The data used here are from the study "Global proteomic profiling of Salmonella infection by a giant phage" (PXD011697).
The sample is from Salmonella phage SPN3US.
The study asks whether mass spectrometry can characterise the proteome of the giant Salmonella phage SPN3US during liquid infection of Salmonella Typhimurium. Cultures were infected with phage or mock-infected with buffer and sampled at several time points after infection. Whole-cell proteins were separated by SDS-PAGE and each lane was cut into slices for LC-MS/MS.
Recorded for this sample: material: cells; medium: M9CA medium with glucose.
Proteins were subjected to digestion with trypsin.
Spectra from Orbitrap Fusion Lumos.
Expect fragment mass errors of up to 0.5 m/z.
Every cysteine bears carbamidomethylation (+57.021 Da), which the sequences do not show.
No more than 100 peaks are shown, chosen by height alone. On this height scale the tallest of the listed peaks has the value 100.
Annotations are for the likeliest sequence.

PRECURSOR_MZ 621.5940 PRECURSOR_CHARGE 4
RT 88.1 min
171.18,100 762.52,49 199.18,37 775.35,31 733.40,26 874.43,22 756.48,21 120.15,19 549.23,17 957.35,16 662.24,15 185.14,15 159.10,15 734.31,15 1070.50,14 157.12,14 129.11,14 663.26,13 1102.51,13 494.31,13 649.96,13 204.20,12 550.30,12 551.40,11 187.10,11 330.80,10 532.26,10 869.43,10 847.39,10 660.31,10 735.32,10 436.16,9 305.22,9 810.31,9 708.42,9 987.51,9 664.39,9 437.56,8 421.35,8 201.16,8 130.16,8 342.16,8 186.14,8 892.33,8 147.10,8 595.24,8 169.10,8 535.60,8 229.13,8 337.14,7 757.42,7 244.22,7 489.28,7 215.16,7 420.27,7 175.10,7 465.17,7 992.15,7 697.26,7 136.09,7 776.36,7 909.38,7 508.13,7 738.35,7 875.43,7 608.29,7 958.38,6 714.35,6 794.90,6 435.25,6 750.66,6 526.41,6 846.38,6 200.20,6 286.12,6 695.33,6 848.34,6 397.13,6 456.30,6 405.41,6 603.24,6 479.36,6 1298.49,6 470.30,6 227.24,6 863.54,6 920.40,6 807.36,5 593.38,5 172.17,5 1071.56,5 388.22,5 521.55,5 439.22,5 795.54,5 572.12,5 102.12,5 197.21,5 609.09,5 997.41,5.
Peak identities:
120.15: Imm-F
129.11: y(1)-H2O+
147.10: y(1)+
171.18: a(2)+
187.10: y(2)-NH3+
199.18: b(2)+
204.20: y(2)+
286.12: b(3)+
305.22: y(3)+
330.80: y(6)++
494.31: y(9)++
532.26: y(5)+
660.31: y(6)+
733.40: y(20)+++
738.35: y(13)++
762.52: y(21)+++
775.35: y(7)+
776.36: y(7)+ isotope
794.90: y(14)++
863.54: y(15)++
874.43: y(8)+
875.43: y(8)+ isotope
920.40: y(16)++
987.51: y(9)+
992.15: y(17)++
1102.51: y(10)+
Peptide call: VVSGGTE(me)NHLFLLDLVDKNLTGK (confidence 85%); else other (confidence 15%)
Mods: methylation on E7 | Elemental formula: C111H183N29O35 | Error: +1.5 ppm | Matched intensity: 43% | Cleavages seen: 16 of 22 | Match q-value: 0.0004 | Residues whose order the peaks leave open: G4-T6, F11-L13, N19-L20